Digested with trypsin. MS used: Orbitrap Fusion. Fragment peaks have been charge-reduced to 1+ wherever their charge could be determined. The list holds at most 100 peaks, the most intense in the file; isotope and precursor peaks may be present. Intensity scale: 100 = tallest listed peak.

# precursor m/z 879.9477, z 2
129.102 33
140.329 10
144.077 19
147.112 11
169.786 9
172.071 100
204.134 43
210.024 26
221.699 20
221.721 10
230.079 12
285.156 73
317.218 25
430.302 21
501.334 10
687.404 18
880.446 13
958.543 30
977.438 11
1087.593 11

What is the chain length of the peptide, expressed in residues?
Length: 18 residues.

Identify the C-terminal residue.
Residue: lysine (K).

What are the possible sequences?
NGINDGTEASIDAALLGK
Confidence in the match: confident, 99%

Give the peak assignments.
129.10 y(1)-H2O | 144.08 a(2) | 147.11 y(1) | 172.07 b(2) | 204.13 y(2) | 230.08 ND internal | 285.16 b(3) | 317.22 y(3) | 430.30 y(4) | 501.33 y(5) | 687.40 y(7) | 958.54 y(10) | 1087.59 y(11)

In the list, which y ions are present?
y1, y2, y3, y4, y5, y7, y10 and y11.

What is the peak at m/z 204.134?
The ion y(2) accounts for m/z 204.134: the last 2 residues (GK), charge 1+.

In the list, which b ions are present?
b2 and b3.

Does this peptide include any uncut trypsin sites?
None were missed.